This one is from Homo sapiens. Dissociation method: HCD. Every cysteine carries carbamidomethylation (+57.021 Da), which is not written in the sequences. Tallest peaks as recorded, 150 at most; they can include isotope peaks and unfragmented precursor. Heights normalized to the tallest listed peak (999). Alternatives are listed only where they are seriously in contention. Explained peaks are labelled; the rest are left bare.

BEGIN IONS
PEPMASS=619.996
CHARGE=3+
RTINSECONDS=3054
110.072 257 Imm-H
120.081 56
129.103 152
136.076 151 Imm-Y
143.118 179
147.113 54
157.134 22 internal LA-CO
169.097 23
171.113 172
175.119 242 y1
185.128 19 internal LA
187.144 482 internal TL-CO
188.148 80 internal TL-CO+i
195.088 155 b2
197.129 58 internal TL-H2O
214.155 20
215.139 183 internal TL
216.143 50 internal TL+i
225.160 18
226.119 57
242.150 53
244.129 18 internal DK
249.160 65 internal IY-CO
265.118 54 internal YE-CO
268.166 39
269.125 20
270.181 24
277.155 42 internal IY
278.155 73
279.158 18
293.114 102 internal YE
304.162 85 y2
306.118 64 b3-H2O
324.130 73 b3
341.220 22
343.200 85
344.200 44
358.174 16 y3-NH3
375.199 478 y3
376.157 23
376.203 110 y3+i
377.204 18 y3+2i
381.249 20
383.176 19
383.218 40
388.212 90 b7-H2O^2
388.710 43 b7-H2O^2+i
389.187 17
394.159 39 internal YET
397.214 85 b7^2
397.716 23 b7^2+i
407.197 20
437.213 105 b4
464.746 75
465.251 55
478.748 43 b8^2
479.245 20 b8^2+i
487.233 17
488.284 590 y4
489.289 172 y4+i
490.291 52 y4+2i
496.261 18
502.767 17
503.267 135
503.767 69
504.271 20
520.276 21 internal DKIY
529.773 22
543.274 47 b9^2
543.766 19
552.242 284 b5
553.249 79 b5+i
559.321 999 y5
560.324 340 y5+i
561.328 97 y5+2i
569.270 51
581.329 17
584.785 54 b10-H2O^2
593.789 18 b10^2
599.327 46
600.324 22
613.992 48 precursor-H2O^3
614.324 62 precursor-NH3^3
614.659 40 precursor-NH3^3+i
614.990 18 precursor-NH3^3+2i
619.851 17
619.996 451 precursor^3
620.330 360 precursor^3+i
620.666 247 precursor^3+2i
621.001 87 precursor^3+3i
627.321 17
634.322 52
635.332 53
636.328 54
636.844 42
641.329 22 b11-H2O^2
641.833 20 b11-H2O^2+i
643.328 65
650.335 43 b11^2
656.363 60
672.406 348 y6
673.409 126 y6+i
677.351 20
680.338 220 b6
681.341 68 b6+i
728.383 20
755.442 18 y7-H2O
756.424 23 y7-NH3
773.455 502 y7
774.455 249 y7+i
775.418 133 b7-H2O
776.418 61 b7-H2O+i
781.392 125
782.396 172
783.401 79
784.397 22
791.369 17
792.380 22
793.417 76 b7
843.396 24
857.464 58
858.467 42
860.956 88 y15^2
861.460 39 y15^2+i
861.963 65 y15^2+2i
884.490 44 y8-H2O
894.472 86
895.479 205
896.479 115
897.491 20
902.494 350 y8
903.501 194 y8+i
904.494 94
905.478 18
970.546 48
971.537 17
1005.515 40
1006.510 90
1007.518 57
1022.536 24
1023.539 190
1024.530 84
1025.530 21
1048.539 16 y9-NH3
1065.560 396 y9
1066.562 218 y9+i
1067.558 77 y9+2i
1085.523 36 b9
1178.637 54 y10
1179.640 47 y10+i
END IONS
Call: HGELDKIYETLALAER (confidence 0.99)
Modified residues: none
Formula: C82H132N22O27
Source protein: Lariat debranching enzyme (DBR1, Q9UK59)
Protein positions: 10-25
Taxon: Homo sapiens
Precursor neutral mass: 1856.966 Da
Order not fixed by the main ion series: none